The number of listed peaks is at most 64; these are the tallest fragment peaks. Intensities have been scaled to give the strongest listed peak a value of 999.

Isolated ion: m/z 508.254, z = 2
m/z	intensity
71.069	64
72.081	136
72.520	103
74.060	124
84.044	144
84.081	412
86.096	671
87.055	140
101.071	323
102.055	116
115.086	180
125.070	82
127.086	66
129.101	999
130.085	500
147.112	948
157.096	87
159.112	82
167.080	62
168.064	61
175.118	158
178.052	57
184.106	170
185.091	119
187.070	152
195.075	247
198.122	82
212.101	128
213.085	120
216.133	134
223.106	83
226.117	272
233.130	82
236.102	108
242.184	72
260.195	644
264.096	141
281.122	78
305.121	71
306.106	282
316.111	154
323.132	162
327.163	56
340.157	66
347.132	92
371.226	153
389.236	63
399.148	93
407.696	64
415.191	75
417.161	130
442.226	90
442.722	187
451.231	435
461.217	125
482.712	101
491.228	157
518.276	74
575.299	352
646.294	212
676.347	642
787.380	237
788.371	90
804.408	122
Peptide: NPQTGEEIK, confident
Modifications: none
Molecular formula: C42H70N12O17
Intensity explained: 73%
Bonds covered: 8 of 8
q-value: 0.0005
Fragment annotation:
71.069	64	?
72.081	136	?
72.520	103	?
74.060	124	immonium T
84.044	144	immonium E-H2O
84.081	412	immonium K-NH3
86.096	671	immonium L/I
87.055	140	a1
101.071	323	immonium Q
102.055	116	immonium E
115.086	180	?
125.070	82	?
127.086	66	?
129.101	999	y1-H2O
130.085	500	y1-NH3
147.112	948	y1
157.096	87	?
159.112	82	?
167.080	62	?
168.064	61	?
175.118	158	?
178.052	57	?
184.106	170	a2
185.091	119	?
187.070	152	internal-GE
195.075	247	b2-NH3
198.122	82	internal-PQ-CO
212.101	128	b2
213.085	120	?
216.133	134	?
223.106	83	?
226.117	272	internal-PQ
233.130	82	?
236.102	108	?
242.184	72	y2-H2O
260.195	644	y2
264.096	141	?
281.122	78	?
305.121	71	?
306.106	282	?
316.111	154	internal-GEE
323.132	162	b3-NH3
327.163	56	internal-PQT
340.157	66	b3
347.132	92	?
371.226	153	y3-H2O
389.236	63	y3
399.148	93	?
407.696	64	?
415.191	75	?
417.161	130	internal-TGEE
442.226	90	y8-H2O++
442.722	187	y8-NH3++
451.231	435	y8++
461.217	125	?
482.712	101	?
491.228	157	?
518.276	74	y4
575.299	352	y5
646.294	212	?
676.347	642	y6
787.380	237	y7-NH3
788.371	90	?
804.408	122	y7

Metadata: Biological source: Nitrospira moscoviensis. Experimental condition: run type: fraction series; strain: M-1; genome: NZ_CP011801.1; material: cells; medium: NOB mineral salts medium with nitrite; setting: membrane bioreactor, steady state; extract: soluble protein fraction, high pH reversed-phase fractionated; fraction: high pH fraction 1. Protease: trypsin. Run on Q Exactive.